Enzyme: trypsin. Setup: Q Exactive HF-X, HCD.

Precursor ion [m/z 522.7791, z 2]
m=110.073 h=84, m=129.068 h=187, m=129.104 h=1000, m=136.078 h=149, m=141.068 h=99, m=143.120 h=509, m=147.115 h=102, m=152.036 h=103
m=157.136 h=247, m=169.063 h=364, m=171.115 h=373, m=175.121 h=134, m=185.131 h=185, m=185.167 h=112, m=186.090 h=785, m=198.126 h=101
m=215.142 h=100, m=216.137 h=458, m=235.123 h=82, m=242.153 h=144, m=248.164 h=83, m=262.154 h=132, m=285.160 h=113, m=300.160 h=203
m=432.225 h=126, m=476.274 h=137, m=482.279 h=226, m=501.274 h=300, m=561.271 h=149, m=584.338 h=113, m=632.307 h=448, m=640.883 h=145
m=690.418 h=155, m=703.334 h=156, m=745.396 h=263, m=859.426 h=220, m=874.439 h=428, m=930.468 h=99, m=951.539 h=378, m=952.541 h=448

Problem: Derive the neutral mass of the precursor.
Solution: 1043.544 Da; that is (m/z − 1.00728) times 2.

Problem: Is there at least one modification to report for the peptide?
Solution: None.

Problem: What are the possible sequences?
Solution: AVEIAEQER 0.99

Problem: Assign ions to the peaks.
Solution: 175.121 y1, 432.225 y3, 561.271 y4, 632.307 y5, 745.396 y6, 874.439 y7, 171.115 b2, 300.160 b3, 143.120 a2

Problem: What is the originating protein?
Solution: cysteine desulfurase (CKN69_11455, A0A7Z8CYH2, Carnobacterium divergens), residues 249 to 257; number of other genes with the same peptide: 1.